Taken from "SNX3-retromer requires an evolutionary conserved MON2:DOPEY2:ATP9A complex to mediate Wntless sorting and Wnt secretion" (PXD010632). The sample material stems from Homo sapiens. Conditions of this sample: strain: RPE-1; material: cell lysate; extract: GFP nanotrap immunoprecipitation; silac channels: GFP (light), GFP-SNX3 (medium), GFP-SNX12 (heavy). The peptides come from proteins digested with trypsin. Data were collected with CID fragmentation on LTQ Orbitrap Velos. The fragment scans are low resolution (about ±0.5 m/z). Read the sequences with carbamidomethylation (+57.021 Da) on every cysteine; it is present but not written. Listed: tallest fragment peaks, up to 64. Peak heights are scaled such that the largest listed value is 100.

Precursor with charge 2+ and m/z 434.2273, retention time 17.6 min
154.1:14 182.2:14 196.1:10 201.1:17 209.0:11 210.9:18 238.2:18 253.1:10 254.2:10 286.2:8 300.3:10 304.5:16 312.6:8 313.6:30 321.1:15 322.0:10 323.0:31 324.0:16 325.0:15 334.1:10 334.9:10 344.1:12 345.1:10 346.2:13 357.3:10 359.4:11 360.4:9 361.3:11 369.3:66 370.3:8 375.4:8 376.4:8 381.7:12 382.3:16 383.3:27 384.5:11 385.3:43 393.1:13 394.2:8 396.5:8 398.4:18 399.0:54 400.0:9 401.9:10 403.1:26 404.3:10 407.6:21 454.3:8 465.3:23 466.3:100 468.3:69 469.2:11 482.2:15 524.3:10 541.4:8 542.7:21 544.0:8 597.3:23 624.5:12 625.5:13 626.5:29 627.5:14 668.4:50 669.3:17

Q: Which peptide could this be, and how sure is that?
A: QAAEVMGR(+6), probability 99%

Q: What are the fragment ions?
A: 468.3 -> y4, 369.3 -> y3, 668.4 -> y6, 597.3 -> y5, 238.2 -> y2, 482.2 -> b5-NH3, 182.2 -> b2-H2O, 469.2 -> y4 isotope, 253.1 -> b3-H2O

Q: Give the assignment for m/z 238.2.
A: The ion y2 gives the peak at m/z 238.2; it corresponds to the last 2 residues (GR), charge 1+.

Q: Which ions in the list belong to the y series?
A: y2, y3, y4, y5 and y6.

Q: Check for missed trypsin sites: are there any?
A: No missed sites.